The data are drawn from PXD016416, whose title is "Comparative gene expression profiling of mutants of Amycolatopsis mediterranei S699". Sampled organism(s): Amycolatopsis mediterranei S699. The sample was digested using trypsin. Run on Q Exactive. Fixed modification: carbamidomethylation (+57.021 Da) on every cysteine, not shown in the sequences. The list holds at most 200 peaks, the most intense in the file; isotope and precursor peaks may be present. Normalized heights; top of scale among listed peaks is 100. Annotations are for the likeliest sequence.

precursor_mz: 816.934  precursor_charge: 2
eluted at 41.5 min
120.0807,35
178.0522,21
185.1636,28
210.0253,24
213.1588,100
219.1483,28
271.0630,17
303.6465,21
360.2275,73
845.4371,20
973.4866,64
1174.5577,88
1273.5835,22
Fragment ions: 845.4371 (y8), 973.4866 (y10 +GA), 1174.5577 (y12 +NS), 213.1588 (b2 +VL), 360.2275 (b3 +F), 185.1636 (a2), 120.0807 (immonium F)
Likeliest peptide: VLFVNSGAEANEAALK
Chance of being right: 0.90
Runners-up: nothing close
Formula: C72H117N19O24; Monoisotopic mass: 1631.8519 Da; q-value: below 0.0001; From protein: Acetylornithine aminotransferase (argD, A0A9R0UBF9); Position in protein: 110-125; Organism: Amycolatopsis mediterranei; Observed mass: 1631.853 Da; Order not shown by the fragments: V1-L2, N5-S6, G7-A8, E9-K16